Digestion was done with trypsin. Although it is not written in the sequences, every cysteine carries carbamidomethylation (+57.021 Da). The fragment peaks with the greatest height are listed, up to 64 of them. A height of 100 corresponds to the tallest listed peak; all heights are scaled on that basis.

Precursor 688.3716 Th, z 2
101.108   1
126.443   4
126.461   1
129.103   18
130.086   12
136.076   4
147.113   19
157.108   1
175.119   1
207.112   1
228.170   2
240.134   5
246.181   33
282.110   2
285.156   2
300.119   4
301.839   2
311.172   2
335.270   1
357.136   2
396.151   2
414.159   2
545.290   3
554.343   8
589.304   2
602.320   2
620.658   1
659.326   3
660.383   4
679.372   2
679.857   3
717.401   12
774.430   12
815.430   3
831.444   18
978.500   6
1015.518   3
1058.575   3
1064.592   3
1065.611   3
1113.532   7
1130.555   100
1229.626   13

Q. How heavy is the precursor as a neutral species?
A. The expression (m/z − 1.00728) × 2 evaluates to 1374.729 Da.

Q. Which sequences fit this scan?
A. RLGNLYGGPSDVK (prob. 0.99)

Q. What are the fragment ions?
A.
y1	147.113
y2	246.181
y5	545.290
y6	602.320
y7	659.326
b5	554.343
b6	717.401
b7	774.430
b8	831.444
b10	1015.518
b11	1130.555
b12	1229.626
y1-H2O	129.103
y1-NH3	130.086
y2-H2O	228.170
b11-NH3	1113.532
p-H2O^2	679.372
p-NH3^2	679.857
int. PSD-H2O	282.110
int. LGN	285.156
int. PSD	300.119
int. GPSD	357.136
imm K	101.108
imm Y	136.076